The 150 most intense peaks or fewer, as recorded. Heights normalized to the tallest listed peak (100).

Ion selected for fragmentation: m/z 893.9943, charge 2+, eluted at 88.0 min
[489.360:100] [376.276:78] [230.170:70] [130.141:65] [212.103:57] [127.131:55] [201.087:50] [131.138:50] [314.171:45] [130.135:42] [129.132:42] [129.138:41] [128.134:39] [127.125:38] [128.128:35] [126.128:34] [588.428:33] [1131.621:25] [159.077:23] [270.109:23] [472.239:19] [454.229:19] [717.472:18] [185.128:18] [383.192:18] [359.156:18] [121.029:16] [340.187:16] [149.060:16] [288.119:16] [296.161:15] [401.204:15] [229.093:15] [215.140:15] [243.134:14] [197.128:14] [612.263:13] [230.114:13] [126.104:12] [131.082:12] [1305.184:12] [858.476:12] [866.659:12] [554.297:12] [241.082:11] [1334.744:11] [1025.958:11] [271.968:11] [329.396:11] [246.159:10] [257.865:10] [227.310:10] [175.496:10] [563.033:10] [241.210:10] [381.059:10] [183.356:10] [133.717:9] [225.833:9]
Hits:
1) ASAELALGENNEVLK(+229.16) (confidence 99%)
Modifications: a TMT 6/10/11-plex tag on K15
Molecular formula: C74[13C]4H132N19[15N]O27
Intensity explained: 79%
Bonds covered: 10 of 14
Observed mass: 1785.974 Da
Residues whose order the peaks leave open: A6-L7, G8-N11
Interpreted peaks: 126.128 [tag reporter], 127.125 [tag reporter], 127.131 [tag reporter], 128.128 [tag reporter], 128.134 [tag reporter], 129.132 [tag reporter], 129.138 [tag reporter], 130.135 [tag reporter], 130.141 [tag reporter], 131.138 [tag reporter], 159.077 [b2], 185.128 [int(LA)], 201.087 [int(AE)], 212.103 [b3-H2O], 215.140 [int(EL-CO)], 229.093 [int(NN)], 230.114 [b3], 230.170 [cleaved tag], 243.134 [int(EL)], 270.109 [int(SAE-H2O)], 288.119 [int(SAE)], 296.161 [int(AEL-H2O)], 314.171 [int(AEL)], 359.156 [b4], 376.276 [y1], 401.204 [int(SAEL)], 454.229 [b5-H2O], 472.239 [b5], 489.360 [y2], 588.428 [y3], 717.472 [y4], 858.476 [y14++], 1131.621 [y8]

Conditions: Biological source: Mus musculus. Conditions of this sample: material: spinal cord, Triton X-100 insoluble fraction; extract: 0.5% Triton X-100 insoluble fraction. Protein cleavage by trypsin. The experiment used Orbitrap Fusion Lumos as its mass spectrometer.